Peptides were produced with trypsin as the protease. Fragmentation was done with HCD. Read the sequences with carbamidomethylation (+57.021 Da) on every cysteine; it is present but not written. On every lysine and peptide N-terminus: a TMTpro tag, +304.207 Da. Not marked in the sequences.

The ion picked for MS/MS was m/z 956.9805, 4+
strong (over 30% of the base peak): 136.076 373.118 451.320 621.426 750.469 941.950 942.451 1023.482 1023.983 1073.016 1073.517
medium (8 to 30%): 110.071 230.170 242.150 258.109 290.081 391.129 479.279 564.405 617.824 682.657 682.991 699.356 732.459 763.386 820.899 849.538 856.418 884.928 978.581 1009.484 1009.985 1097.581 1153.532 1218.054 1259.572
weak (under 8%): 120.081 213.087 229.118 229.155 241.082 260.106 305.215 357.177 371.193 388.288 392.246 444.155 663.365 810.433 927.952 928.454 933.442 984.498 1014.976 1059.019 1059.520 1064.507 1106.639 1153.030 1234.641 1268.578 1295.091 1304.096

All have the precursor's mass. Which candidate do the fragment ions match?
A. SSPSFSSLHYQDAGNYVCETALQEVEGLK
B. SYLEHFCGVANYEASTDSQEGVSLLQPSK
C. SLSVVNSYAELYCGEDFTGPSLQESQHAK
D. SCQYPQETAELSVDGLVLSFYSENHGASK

A

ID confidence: 99%
Fragment ions: 451.320 (y1), 621.426 (y3), 942.451 (b15^2+ iso1), 1023.983 (b16^2+ iso1), 1073.517 (b17^2+ iso1), 941.950 (b15^2+), 750.469 (y4), 1023.482 (b16^2+), 373.118 (int(CET-18)), 136.076 (Y immonium), 1073.016 (b17^2+), 849.538 (y5), 564.405 (y2), 820.899 (b12^2+), 856.418 (b13^2+), 763.386 (b11^2+), 884.928 (b14^2+), 258.109 (int(QE)), 978.581 (y6), 110.071 (H immonium), 617.824 (b9^2+), 290.081 (int(CE)), 242.150 (int(LQ)), 1097.581 (b8), 732.459 (y4-18), 699.356 (b10^2+), 391.129 (int(CET)), 479.279 (b2), 1153.532 (b18^2+ iso1), 1259.572 (b20-17^2+), 371.193 (int(LQE)), 1106.639 (y7), 1064.507 (b17-17^2+), 305.215 (intact tag), 1234.641 (b9), 120.081 (F immonium), 392.246 (b1), 1014.976 (b16-17^2+), 1295.091 (b21-17^2+), 984.498 (b7), 357.177 (int(QEV)), 260.106 (int(VC)), 663.365 (b4), 1153.030 (b18^2+), 810.433 (b5), 933.442 (b15-17^2+), 229.118 (int(EV))